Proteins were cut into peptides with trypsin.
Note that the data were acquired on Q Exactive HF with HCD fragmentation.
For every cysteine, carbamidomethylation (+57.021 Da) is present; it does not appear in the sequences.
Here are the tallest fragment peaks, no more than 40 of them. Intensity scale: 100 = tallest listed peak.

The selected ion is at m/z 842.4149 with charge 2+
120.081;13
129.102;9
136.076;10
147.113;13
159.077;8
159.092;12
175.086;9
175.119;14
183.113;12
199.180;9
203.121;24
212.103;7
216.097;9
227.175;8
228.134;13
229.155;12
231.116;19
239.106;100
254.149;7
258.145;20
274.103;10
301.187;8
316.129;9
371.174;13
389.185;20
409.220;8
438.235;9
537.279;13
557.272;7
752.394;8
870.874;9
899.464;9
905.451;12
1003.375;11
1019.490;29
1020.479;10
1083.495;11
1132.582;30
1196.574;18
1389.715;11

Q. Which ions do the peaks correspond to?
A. 175.119 y1 +R; 409.220 y3 +SF; 537.279 y4 +Q; 1083.495 y9; 1196.574 y10 +L; 231.116 b2 +MV; 389.185 b4 +SA; 905.451 y8-CH4SO; 1019.490 y9-CH4SO; 1132.582 y10-CH4SO; 1389.715 y13-CH4SO; 371.174 b4-H2O; 203.121 a2; 258.145 VSA internal; 120.081 immonium F

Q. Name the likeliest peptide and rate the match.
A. MVSAVLNGM(ox)LDQSFR, 99%

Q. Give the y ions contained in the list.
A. y1, y3, y4, y9 and y10.